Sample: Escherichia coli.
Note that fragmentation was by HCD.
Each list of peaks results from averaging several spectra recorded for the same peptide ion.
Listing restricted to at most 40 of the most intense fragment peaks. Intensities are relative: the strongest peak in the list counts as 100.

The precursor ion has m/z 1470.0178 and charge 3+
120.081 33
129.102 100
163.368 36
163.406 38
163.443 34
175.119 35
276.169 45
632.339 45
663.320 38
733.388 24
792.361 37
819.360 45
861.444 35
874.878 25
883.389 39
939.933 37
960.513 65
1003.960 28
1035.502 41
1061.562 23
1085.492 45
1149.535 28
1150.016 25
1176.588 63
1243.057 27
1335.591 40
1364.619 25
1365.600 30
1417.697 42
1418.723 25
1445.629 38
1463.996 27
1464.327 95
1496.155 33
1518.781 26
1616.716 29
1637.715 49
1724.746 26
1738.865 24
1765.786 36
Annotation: y1 +R (175.119), y2 +T (276.169), y6 (792.361), b6 (632.339), b7 +T (733.388), b8 +Q (861.444), y30-NH3++ (1765.786), precursor-NH3+++ (1464.327), imm. F (120.081)
First choice: LGFKGETQINDQLTGYGQWEYN(deam)IQANNTESSKN(deam)QSWTR
Estimated probability: 15%
Other contenders: LGFKGETQIN(deam)DQLTGYGQWEYNIQANNTESSKN(deam)QSWTR 15%; LGFKGETQINDQLTGYGQWEYNIQAN(deam)NTESSKN(deam)QSWTR 10%; LGFKGETQINDQLTGYGQWEYNIQANN(deam)TESSKN(deam)QSWTR 10%
The doubt is over which residue is modified.